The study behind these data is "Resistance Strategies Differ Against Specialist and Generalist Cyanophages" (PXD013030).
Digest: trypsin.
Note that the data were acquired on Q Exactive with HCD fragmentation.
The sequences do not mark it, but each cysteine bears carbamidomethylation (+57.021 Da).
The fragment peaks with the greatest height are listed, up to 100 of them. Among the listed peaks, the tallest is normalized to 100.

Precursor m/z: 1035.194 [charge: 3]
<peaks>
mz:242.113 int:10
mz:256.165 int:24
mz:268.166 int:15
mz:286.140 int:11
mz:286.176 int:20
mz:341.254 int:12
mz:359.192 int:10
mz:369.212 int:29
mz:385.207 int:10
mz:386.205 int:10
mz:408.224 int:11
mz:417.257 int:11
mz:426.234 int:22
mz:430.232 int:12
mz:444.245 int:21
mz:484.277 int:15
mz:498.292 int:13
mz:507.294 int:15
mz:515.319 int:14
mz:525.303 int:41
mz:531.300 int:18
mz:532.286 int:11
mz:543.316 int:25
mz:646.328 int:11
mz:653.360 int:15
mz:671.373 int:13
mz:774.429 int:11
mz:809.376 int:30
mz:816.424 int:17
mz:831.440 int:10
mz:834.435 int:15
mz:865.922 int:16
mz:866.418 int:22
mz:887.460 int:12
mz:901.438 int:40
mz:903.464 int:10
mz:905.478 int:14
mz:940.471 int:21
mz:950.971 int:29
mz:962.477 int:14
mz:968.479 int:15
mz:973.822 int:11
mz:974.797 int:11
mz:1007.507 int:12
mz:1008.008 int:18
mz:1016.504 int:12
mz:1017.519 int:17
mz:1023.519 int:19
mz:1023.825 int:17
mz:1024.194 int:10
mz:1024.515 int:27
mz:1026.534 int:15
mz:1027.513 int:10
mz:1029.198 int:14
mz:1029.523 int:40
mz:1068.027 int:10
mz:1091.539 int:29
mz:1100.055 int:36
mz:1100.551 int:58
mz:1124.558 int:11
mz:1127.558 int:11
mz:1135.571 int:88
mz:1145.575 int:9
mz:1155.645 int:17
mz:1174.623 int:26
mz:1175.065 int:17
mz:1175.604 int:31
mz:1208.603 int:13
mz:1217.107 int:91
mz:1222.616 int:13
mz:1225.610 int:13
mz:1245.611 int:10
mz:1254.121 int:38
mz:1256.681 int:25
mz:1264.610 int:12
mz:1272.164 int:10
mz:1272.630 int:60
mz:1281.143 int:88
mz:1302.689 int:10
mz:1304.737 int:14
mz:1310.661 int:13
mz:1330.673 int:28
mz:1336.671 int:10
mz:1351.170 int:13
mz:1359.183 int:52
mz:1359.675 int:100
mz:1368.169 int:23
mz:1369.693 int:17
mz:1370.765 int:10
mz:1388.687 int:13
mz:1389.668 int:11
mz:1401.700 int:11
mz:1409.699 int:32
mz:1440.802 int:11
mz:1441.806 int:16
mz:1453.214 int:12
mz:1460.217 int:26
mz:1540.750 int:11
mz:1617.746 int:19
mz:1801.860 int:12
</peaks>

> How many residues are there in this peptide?
Length: 29 residues.

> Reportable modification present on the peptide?
No, none.

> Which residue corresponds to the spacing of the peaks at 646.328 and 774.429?
A residue mass of 128.095, that of lysine (K), matches the observed gap of 128.101.

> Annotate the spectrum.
[(417.257, "y3 +NKR"), (531.300, "y4 +N"), (646.328, "y5 +D"), (774.429, "y6 +K"), (903.464, "y7 +E"), (1388.687, "y11"), (1617.746, "y14 +GGD"), (809.376, "y14++"), (865.922, "y15++ +L"), (1801.860, "y16 +A"), (901.438, "y16++"), (950.971, "y17++ +V"), (1007.507, "y18++ +L"), (1100.055, "y20++ +QG"), (1135.571, "y21++ +A"), (1217.107, "y22++ +Y"), (1281.143, "y23++ +Q"), (1330.673, "y24++ +V"), (1359.183, "y25++ +G"), (1409.699, "y26++ +T"), (1460.217, "y27++ +T"), (973.822, "y27+++"), (286.176, "b3 +ALT"), (444.245, "b5 +TG"), (543.316, "b6 +V"), (671.373, "b7 +Q"), (834.435, "b8 +Y"), (905.478, "b9 +A"), (1302.689, "b13"), (1027.513, "y19-NH3++"), (1091.539, "y20-NH3++"), (1208.603, "y22-NH3++"), (1272.630, "y23-NH3++"), (268.166, "b3-H2O"), (369.212, "b4-H2O"), (426.234, "b5-H2O"), (525.303, "b6-H2O"), (653.360, "b7-H2O"), (816.424, "b8-H2O"), (887.460, "b9-H2O"), (1016.504, "b10-NH3"), (515.319, "a6"), (1029.198, "prec-H2O+++"), (1029.523, "prec-NH3+++"), (359.192, "internal TTGV"), (386.205, "internal TGVQ"), (866.418, "y15++ 13C"), (1008.008, "y18++ 13C"), (1100.551, "y20++ 13C"), (1359.675, "y25++ 13C")]

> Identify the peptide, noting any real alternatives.
ALTTGVQYAQGLVALGGDDEQLEKDNNKR
Confidence in the match: 0.99